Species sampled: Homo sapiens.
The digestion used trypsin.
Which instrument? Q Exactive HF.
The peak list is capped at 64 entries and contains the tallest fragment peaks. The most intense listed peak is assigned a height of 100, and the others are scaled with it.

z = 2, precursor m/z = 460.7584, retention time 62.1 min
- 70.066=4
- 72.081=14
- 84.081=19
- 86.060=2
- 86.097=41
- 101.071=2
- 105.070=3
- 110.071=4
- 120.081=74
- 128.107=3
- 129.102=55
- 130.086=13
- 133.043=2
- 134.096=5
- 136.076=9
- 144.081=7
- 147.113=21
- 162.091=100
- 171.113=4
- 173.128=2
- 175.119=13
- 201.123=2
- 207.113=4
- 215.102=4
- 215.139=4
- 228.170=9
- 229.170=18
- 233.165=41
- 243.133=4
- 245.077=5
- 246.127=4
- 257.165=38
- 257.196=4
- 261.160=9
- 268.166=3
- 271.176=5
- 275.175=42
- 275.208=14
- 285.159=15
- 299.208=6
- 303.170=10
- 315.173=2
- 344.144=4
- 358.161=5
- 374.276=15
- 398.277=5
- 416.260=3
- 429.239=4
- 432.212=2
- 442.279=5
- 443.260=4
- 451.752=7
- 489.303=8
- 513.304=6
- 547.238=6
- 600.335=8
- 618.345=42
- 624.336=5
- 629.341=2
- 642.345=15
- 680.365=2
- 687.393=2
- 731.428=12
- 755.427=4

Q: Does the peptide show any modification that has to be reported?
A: Affirmative: acetylation on the N-terminus.

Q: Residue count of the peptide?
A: Length: 7 residues.

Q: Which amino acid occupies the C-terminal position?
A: Lysine (K)

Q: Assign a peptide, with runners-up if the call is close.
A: (ac)-FLEDVKK - 0.85; something unlisted - 0.15

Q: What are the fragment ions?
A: 147.113: y1, 275.208: y2, 374.276: y3, 489.303: y4, 618.345: y5, 731.428: y6, 303.170: b2, 432.212: b3, 547.238: b4, 129.102: y1-H2O, 130.086: y1-NH3, 257.196: y2-H2O, 600.335: y5-H2O, 285.159: b2-H2O, 162.091: a1, 275.175: a2, 451.752: p-H2O 2+, 215.102: DV internal, 215.139: LE-CO internal, 228.170: VK internal, 243.133: LE internal, 245.077: ED internal, 344.144: EDV internal, 358.161: LED internal, 72.081: imm. V, 84.081: imm. K-NH3, 86.097: imm. L/I, 120.081: imm. F